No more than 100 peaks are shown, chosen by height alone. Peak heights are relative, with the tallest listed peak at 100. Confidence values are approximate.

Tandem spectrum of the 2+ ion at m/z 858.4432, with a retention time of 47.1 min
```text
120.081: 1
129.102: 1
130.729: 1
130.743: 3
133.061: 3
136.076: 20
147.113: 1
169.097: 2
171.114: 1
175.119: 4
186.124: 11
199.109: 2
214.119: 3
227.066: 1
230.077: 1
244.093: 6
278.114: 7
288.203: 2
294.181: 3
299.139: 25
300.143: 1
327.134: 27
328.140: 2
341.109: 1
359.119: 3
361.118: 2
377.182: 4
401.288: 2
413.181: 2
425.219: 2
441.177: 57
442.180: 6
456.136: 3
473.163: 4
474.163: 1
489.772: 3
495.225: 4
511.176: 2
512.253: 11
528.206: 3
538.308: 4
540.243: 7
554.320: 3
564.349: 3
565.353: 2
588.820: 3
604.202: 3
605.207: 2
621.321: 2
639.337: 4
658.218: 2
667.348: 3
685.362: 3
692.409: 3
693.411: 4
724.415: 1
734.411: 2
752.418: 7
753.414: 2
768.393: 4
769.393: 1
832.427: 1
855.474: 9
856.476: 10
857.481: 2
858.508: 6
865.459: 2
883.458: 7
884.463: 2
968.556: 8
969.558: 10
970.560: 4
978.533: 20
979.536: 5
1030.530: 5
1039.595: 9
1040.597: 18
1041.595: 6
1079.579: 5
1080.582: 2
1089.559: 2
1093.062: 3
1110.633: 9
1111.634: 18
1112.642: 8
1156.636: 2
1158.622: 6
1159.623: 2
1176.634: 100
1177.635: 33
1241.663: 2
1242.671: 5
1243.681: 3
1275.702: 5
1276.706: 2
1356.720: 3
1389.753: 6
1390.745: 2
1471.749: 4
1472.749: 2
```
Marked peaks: 120.081 is Imm-F | 129.102 is y1-H2O | 136.076 is Imm-Y | 147.113 is y1 | 171.114 is int. PT-CO | 186.124 is int. NV-CO | 199.109 is int. PT | 214.119 is int. NV | 278.114 is int. YN | 294.181 is y2 | 299.139 is a2 | 300.143 is a2 isotope | 327.134 is b2 | 328.140 is b2 isotope | 377.182 is int. YNV | 413.181 is a3 | 425.219 is y3 | 441.177 is b3 | 442.180 is b3 isotope | 489.772 is y8++ | 512.253 is a4 | 538.308 is y4 | 540.243 is b4 | 554.320 is int. PLTEL | 588.820 is y10++ | 639.337 is int. PTPLTE | 667.348 is y5 | 685.362 is int. PLTELM | 768.393 is y6 | 769.393 is y6 isotope | 978.533 is y8 | 979.536 is y8 isotope | 1079.579 is y9 | 1080.582 is y9 isotope | 1158.622 is y10-H2O | 1159.623 is y10-H2O isotope | 1176.634 is y10 | 1177.635 is y10 isotope | 1275.702 is y11 | 1276.706 is y11 isotope | 1389.753 is y12 | 1390.745 is y12 isotope
Peptide call: YYNVPTPLTELMFK (confidence 0.99)
PTMs: none
Monoisotopic mass: 1714.8640 Da
Bonds covered: 11 of 13
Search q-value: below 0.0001
Source protein: Porin (Celly_0661, F0RB94)
Residues: 129-142
Species: Cellulophaga lytica
Stretches of unproven order: P7-L8
Probably co-isolated: DQDNMAALYQYLIR (2+), giving 175.119 is y1 | 244.093 is b2 | 288.203 is y2 | 359.119 is b3 | 401.288 is y3 | 473.163 is b4 | 564.349 is y4 | 604.202 is b5 | 692.409 is y5 | 855.474 is y6 | 968.556 is y7 | 1039.595 is y8 | 1110.633 is y9 | 1241.663 is y10

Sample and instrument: The study's record names Cellulophaga lytica and Pseudosulfitobacter pseudonitzschiae. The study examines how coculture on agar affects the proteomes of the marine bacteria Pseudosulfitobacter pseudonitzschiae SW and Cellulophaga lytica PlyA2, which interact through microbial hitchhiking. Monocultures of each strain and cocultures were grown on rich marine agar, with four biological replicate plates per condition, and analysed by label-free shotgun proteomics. Sample details: material: cells from agar colonies; medium: RMAR agar (1.2% agar). Digestion protease: trypsin. Spectra were recorded on Orbitrap Exploris 480 using HCD fragmentation.